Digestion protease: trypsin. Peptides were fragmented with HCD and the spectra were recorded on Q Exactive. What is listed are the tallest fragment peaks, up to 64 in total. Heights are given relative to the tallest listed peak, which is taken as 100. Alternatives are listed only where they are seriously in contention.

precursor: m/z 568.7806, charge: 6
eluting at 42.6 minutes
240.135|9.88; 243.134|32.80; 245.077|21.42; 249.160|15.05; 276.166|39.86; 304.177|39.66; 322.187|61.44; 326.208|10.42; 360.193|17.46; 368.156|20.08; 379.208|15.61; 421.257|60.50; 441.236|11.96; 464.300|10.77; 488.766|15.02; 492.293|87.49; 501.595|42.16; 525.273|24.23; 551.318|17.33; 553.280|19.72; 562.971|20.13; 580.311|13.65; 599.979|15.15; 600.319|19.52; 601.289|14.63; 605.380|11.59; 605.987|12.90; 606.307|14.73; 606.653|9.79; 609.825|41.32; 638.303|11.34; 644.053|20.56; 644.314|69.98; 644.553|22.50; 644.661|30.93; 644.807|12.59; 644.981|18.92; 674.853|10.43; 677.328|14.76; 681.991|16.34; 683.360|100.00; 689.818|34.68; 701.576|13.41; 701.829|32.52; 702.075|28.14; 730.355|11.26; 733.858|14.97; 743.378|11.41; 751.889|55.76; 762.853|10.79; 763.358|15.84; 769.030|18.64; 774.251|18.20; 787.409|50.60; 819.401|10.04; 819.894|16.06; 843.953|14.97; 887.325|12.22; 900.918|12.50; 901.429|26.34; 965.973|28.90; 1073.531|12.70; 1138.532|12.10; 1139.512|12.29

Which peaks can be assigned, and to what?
{"683.360": "y11²⁺", "492.293": "b5", "644.314": "y16³⁺", "322.187": "b3", "421.257": "b4", "751.889": "y12²⁺", "787.409": "y13²⁺", "501.595": "y12³⁺", "609.825": "y10²⁺", "276.166": "y2", "304.177": "b3-H2O", "689.818": "b12²⁺", "243.134": "EL internal", "965.973": "y16²⁺", "901.429": "y22³⁺", "525.273": "y13³⁺", "245.077": "DE internal", "562.971": "y14³⁺", "368.156": "TEH internal", "553.280": "y9²⁺", "600.319": "y5-H2O", "769.030": "y19³⁺", "360.193": "y6²⁺", "488.766": "y8²⁺", "843.953": "y14²⁺", "605.987": "y15³⁺", "605.380": "b6", "743.378": "y12-NH3²⁺", "730.355": "b13-H2O²⁺", "464.300": "a5", "674.853": "y11-NH3²⁺"}

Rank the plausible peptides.
  HAIVAITEHMC[Carbamidomethyl]DVDELAHFIEKETGRETR (99%)